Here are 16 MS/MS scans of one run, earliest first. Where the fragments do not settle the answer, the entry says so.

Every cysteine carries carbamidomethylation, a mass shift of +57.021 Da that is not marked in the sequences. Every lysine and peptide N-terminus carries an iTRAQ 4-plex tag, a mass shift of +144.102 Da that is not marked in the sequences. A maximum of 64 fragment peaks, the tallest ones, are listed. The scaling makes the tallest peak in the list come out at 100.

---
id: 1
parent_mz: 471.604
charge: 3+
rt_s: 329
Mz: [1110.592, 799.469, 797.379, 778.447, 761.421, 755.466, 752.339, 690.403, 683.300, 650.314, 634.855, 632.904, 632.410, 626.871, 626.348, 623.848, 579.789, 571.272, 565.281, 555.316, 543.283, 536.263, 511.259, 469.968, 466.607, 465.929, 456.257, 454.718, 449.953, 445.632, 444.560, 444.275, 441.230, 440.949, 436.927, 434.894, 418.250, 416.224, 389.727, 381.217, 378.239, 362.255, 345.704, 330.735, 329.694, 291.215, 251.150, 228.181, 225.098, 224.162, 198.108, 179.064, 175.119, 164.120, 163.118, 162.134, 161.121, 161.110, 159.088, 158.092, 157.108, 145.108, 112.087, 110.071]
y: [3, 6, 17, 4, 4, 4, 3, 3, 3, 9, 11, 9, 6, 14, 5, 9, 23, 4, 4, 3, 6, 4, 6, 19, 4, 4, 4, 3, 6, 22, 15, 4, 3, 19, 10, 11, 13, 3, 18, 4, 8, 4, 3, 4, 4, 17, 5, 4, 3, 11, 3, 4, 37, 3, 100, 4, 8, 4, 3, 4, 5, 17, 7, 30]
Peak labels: -
Candidate: unassigned
Measured neutral mass: 1411.790 Da

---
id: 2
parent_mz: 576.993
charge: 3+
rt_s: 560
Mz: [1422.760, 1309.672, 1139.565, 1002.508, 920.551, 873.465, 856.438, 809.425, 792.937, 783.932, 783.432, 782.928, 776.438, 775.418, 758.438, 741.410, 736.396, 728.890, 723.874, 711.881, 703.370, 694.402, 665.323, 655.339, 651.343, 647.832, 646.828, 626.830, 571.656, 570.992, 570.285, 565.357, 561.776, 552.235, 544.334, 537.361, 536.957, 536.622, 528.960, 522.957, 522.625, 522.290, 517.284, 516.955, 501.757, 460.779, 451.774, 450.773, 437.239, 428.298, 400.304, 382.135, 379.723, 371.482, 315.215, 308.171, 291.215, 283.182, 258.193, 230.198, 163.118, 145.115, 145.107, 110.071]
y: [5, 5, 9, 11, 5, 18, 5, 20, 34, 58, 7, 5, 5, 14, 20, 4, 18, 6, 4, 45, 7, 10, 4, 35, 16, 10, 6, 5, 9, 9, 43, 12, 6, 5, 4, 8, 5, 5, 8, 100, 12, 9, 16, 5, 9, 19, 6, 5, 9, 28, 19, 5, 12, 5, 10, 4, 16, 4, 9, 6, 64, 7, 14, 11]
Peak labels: -
Candidate: no confident match
Measured neutral mass: 1727.957 Da

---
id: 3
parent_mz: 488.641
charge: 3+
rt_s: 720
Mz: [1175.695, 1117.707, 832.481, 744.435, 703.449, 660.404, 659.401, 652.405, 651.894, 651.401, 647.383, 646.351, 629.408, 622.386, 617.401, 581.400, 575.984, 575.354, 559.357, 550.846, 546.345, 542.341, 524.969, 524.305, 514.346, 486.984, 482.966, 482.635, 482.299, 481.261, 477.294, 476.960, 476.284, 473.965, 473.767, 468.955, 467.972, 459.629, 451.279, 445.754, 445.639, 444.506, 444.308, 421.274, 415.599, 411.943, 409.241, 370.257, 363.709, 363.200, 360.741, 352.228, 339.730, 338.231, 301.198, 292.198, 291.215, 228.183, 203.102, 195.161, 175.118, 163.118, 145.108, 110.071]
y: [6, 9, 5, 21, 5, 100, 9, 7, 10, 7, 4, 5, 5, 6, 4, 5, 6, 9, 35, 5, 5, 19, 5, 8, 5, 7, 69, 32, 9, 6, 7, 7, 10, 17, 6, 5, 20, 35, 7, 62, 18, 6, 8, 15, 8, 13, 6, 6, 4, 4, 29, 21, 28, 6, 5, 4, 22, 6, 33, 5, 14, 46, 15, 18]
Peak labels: 203.102 y2 +PS | 647.383 y5 +TAK | 744.435 y6 +P | 524.305 y8++ +FR | 360.741 b3++ +KFR | 703.449 b3-NH3 | 352.228 b3-NH3++ | 451.279 b5-NH3++ | 482.635 parent-H2O+++ | 482.966 parent-NH3+++ | 542.341 int(PTAK) | 145.108 tag ion
Candidate: KFRPTAKPS - 70%; anything else - 30%
Measured neutral mass: 1462.901 Da

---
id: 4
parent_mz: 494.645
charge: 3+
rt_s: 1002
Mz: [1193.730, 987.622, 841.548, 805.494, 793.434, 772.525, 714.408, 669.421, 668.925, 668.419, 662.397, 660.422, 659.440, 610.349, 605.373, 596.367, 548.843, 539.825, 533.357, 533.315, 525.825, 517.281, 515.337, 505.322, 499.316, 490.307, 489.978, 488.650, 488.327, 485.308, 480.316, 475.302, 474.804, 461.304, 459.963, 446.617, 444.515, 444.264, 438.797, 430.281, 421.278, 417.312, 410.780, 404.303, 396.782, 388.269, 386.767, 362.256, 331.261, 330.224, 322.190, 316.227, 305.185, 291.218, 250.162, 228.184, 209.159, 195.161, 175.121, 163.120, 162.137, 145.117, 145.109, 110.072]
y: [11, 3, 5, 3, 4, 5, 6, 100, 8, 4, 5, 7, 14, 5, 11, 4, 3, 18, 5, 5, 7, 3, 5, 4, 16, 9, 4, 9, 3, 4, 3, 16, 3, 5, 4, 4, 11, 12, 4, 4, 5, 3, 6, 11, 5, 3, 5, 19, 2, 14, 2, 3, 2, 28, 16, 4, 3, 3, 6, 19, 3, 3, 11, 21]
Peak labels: 291.218 y1 +K | 404.303 y2 +L | 662.397 y4 +EE | 793.434 y5 +M | 533.315 y6++ +K | 417.312 b1 +K | 209.159 b1++ | 410.780 b3++ +KM | 475.302 b4++ +E | 539.825 b5++ +E | 596.367 b6++ +L | 515.337 y3-H2O | 488.650 parent-H2O+++ | 145.109 tag ion
Candidate: KKMEELK - 85%; anything else - 15%
Share of listed intensity explained: 23%; Measured neutral mass: 1480.913 Da

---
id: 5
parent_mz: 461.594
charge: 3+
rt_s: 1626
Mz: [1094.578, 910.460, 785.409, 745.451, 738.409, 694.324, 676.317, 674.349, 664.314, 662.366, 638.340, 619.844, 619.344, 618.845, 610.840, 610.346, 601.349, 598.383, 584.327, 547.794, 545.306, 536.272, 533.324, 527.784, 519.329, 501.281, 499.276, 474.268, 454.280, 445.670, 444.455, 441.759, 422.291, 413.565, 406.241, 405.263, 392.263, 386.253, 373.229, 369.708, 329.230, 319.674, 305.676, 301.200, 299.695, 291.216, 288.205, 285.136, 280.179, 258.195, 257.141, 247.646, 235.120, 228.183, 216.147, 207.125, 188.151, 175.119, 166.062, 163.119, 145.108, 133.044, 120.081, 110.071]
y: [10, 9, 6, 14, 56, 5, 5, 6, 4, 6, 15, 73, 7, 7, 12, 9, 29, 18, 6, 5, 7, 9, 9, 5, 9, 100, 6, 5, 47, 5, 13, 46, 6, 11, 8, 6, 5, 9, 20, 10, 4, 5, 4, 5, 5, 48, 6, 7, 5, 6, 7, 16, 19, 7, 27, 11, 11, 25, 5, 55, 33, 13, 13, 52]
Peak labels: -
Candidate: not identified
Measured neutral mass: 1381.760 Da

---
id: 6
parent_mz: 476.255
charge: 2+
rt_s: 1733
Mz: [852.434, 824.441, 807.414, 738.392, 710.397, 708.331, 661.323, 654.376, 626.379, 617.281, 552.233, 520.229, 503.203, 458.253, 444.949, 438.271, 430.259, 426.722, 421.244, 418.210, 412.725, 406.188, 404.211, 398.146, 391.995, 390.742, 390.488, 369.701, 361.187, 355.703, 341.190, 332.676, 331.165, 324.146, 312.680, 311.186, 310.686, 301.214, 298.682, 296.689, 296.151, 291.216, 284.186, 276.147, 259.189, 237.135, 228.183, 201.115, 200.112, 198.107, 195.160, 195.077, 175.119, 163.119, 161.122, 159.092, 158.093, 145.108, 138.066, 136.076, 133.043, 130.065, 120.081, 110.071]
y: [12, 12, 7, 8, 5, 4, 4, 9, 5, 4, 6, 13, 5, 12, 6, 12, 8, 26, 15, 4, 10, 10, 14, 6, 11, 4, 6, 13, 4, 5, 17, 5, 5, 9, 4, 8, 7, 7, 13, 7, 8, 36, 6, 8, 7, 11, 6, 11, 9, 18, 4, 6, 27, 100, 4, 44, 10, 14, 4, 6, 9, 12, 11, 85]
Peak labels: -
Candidate: no peptide assigned
Measured neutral mass: 950.495 Da

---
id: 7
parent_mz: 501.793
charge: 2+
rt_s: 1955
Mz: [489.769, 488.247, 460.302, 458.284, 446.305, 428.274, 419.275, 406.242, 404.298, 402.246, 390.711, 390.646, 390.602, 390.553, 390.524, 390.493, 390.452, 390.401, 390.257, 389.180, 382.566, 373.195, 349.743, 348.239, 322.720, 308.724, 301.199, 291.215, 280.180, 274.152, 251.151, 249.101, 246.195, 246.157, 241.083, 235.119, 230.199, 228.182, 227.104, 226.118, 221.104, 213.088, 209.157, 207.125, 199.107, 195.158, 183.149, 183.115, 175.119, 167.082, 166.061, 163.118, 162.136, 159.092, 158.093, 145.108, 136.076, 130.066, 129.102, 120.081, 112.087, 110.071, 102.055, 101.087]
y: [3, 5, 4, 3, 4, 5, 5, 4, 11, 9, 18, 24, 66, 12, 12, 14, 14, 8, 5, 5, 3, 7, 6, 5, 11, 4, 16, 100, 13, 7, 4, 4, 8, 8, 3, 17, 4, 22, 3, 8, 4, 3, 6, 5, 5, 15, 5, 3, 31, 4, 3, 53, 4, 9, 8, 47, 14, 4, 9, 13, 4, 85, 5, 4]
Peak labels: -
Candidate: unidentified
Measured neutral mass: 1001.571 Da

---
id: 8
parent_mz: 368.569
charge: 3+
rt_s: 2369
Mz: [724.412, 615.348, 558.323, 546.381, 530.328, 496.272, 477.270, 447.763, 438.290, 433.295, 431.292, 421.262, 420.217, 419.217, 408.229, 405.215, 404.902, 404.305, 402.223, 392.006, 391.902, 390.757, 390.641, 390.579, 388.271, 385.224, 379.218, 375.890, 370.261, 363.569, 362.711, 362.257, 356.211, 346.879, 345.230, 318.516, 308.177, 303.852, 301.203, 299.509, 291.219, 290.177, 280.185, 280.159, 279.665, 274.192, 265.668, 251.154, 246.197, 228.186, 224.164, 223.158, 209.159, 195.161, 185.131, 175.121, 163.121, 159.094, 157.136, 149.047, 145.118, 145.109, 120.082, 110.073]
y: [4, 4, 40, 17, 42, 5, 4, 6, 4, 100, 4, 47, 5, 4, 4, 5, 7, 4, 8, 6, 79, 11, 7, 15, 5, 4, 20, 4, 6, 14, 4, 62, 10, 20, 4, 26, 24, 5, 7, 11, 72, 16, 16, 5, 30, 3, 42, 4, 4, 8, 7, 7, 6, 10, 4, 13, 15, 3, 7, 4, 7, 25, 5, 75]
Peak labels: 291.219 y1 +K | 362.257 y2 +A | 433.295 y3 +A | 546.381 y4 +L | 308.177 b1 +Y | 421.262 b2 +L | 558.323 b3 +H | 279.665 b3++ | 274.192 y1-NH3 | 345.230 y2-NH3 | 280.185 a1 | 530.328 a3 | 157.136 int(LA-CO) | 185.131 int(LA) | 223.158 int(LH-CO) | 251.154 int(LH) | 110.073 Imm-H
Candidate: YLHLAAK - 70%; anything else - 30%
Measured neutral mass: 1102.685 Da

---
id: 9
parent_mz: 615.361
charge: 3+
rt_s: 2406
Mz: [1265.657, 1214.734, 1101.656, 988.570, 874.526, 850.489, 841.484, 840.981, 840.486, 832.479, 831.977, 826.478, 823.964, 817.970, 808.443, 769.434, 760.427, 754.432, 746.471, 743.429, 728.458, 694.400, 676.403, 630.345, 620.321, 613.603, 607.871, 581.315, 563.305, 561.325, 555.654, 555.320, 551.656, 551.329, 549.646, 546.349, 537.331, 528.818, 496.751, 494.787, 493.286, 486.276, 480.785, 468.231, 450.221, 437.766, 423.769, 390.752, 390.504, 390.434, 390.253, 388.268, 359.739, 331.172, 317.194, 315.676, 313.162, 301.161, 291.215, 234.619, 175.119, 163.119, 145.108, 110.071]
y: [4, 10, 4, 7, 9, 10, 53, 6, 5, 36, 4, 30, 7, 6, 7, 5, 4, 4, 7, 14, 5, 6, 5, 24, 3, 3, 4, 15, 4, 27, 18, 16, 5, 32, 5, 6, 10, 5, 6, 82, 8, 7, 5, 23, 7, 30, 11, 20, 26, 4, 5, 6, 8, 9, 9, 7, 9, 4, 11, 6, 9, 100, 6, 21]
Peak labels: -
Candidate: not identified
Measured neutral mass: 1843.061 Da

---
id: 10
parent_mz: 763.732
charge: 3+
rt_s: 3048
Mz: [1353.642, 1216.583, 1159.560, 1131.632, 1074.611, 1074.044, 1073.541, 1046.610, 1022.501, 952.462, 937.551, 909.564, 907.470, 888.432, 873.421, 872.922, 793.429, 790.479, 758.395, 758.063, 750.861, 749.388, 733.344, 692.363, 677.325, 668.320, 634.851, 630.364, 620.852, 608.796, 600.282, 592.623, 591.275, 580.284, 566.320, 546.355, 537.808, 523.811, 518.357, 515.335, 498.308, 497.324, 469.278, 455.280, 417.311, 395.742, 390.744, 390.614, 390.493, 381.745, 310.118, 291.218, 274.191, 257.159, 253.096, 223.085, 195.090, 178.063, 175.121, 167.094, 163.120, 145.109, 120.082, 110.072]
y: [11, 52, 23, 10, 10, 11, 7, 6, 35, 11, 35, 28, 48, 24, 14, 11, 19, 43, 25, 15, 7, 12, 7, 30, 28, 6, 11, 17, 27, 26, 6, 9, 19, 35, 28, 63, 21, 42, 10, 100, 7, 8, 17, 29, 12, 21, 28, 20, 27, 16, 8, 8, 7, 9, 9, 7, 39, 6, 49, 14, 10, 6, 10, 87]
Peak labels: -
Candidate: no confident match
Measured neutral mass: 2288.174 Da

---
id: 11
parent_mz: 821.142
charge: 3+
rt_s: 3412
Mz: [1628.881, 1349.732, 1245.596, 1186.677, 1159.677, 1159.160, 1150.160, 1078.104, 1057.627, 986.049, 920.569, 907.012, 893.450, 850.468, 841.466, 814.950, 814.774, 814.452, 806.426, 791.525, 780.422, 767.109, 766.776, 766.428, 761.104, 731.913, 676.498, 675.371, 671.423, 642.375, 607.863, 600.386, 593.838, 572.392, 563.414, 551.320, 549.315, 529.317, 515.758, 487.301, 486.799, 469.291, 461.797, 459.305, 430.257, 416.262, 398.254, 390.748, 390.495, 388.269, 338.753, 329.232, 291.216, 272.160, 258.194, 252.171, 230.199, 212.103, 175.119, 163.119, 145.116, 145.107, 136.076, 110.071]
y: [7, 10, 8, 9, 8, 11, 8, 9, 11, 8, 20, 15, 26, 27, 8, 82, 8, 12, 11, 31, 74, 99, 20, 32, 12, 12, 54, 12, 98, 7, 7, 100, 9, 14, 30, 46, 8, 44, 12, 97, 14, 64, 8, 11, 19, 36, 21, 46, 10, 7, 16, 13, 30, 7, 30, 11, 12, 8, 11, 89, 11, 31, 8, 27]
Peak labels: -
Candidate: unassigned
Measured neutral mass: 2460.404 Da

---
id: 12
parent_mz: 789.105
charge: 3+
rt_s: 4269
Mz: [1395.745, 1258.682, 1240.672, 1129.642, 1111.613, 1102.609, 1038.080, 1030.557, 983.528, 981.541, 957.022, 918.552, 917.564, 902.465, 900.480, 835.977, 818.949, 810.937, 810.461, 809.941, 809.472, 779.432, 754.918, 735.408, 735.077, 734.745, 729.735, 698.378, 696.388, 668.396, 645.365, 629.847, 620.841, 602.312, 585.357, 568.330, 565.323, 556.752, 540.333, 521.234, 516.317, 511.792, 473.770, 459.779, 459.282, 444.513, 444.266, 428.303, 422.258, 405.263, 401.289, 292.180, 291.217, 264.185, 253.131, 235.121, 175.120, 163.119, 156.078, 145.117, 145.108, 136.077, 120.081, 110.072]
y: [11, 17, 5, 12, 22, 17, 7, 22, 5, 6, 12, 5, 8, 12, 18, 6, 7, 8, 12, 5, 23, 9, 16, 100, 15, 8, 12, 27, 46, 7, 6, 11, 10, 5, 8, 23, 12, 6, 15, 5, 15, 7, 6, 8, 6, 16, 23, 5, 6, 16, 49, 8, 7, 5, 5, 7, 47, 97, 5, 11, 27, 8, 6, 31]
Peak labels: -
Candidate: unknown
Measured neutral mass: 2364.293 Da

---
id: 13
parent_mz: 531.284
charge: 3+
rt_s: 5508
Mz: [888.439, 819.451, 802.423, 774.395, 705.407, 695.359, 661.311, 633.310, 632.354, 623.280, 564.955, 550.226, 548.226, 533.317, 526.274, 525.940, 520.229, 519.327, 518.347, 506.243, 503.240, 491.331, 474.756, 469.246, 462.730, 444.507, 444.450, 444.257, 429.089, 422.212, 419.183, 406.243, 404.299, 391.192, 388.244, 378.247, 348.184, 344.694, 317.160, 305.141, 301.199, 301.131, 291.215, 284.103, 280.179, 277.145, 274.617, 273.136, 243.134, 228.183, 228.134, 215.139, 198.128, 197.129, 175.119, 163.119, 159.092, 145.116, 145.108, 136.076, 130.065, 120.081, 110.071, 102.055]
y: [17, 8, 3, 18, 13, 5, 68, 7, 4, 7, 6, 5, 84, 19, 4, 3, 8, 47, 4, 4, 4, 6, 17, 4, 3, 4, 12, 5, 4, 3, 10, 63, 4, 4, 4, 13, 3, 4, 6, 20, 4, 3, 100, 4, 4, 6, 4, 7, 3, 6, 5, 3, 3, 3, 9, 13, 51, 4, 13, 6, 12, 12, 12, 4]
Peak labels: -
Candidate: no reliable match
Measured neutral mass: 1590.830 Da

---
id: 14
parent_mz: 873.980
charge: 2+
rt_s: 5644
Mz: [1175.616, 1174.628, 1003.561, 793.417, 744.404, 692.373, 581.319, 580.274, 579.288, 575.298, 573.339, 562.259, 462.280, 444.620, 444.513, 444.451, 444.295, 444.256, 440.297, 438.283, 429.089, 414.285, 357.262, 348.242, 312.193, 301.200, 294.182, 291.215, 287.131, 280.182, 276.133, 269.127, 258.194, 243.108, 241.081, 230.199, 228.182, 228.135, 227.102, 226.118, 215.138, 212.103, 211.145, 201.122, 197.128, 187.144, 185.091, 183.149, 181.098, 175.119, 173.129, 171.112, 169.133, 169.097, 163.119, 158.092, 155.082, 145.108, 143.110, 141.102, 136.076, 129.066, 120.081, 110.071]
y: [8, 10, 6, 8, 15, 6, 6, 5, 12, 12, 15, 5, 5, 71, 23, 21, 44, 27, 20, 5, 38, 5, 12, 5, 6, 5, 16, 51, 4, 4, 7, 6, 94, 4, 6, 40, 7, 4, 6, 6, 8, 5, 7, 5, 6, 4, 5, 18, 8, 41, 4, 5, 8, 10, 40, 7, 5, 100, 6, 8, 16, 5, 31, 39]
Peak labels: -
Candidate: no confident match
Measured neutral mass: 1745.945 Da

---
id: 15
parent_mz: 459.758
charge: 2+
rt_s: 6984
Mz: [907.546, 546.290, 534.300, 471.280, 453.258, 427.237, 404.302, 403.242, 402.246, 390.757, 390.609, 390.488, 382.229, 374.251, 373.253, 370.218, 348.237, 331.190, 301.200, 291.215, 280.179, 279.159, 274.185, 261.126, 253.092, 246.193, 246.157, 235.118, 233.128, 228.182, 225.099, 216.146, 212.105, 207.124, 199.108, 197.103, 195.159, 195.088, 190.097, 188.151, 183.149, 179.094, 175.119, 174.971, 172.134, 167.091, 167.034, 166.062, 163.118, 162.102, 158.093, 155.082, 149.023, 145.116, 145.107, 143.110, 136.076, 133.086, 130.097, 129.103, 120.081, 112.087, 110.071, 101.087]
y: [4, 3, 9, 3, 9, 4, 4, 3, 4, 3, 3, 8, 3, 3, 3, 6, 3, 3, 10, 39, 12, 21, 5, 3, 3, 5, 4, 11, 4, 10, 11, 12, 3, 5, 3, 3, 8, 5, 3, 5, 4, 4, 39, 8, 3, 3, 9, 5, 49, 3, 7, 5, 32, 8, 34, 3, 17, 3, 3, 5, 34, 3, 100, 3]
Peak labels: -
Candidate: unassigned
Measured neutral mass: 917.501 Da

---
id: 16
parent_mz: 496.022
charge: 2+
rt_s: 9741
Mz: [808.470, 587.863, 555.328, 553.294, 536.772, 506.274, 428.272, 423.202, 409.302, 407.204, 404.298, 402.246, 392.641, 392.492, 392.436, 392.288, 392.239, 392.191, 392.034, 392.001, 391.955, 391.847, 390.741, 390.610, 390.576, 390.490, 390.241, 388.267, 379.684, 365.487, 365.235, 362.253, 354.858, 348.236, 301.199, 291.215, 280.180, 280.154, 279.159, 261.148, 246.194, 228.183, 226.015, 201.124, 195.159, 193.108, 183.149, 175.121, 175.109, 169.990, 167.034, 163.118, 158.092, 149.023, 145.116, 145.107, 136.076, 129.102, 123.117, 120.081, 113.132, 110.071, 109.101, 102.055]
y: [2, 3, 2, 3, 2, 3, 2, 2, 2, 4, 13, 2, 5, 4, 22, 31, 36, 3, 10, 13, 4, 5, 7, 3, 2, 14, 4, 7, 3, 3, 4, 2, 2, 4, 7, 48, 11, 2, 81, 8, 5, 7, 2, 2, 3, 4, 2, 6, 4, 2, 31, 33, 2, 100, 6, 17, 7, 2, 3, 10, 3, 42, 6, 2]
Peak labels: -
Candidate: not identified
Measured neutral mass: 990.029 Da

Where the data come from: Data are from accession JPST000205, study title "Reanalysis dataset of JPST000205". Sample origin: Homo sapiens. Recorded for this sample: strain: HCT116; material: cells; health: colorectal cancer; itraq mix: metastatic clone (116, 117) vs non-metastatic parent clone (114, 115). Proteins were subjected to digestion with trypsin. Instrument = LTQ Orbitrap Velos.